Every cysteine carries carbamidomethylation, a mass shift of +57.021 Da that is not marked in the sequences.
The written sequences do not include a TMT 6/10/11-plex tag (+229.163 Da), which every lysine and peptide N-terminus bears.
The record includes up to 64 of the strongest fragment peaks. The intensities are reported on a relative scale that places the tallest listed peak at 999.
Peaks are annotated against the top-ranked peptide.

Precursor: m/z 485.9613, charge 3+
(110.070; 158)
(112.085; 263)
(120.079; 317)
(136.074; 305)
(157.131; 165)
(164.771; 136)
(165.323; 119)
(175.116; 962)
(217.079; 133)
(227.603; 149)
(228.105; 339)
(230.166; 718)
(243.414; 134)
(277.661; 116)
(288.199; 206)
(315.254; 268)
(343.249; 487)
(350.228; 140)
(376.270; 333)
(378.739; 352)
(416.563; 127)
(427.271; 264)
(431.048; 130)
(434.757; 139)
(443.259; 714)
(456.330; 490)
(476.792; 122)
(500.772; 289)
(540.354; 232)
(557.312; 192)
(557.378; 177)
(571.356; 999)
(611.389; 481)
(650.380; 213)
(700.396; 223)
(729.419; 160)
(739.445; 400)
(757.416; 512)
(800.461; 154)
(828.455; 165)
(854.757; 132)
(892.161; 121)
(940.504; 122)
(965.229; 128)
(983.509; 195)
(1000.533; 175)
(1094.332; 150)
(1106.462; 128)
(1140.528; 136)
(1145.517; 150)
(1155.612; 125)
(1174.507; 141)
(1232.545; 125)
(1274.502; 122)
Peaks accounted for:
112.085 → Imm-R-17
175.116 → y1
230.166 → cleaved tag
315.254 → a1
343.249 → b1
350.228 → y6^2+
378.739 → y7^2+
427.271 → y3-17
443.259 → y8^2+
456.330 → b2
500.772 → y9^2+
540.354 → y4-17
557.312 → y10^2+
557.378 → y4
571.356 → b3
611.389 → y5-17
700.396 → b4
729.419 → a5
739.445 → y7-17
757.416 → b5
800.461 → a6
828.455 → b6
983.509 → y9-17
1000.533 → y9
Ranking:
1) IIN[Deamidated]EGAAILRR | very strong
Modified residues: deamidation on N3; Elemental formula: C61[13C]4H115N18[15N]O18; Precursor error: -10.4 ppm; Backbone bonds with an ion: 8 of 10; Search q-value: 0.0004; From protein: Serine/threonine-protein phosphatase 2B catalytic subunit beta isoform (Ppp3cb, P48453); Location: 73-83; Taxon: Mus musculus; Measured neutral mass: 1454.862 Da

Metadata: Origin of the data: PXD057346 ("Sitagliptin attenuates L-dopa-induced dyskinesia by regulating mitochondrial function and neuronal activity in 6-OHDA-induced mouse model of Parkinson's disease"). The sample was prepared from Mus musculus. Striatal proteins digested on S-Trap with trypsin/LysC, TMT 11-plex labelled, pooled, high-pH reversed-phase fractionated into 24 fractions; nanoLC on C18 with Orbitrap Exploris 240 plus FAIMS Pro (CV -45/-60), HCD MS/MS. Experimental condition: run type: fraction series; material: striatum; mixed conditions: vehicle + L-dopa and sitagliptin + L-dopa; fraction: fraction 05. Proteins were subjected to digestion with trypsin. The instrument in this experiment was Orbitrap Exploris 240; ions were fragmented by HCD.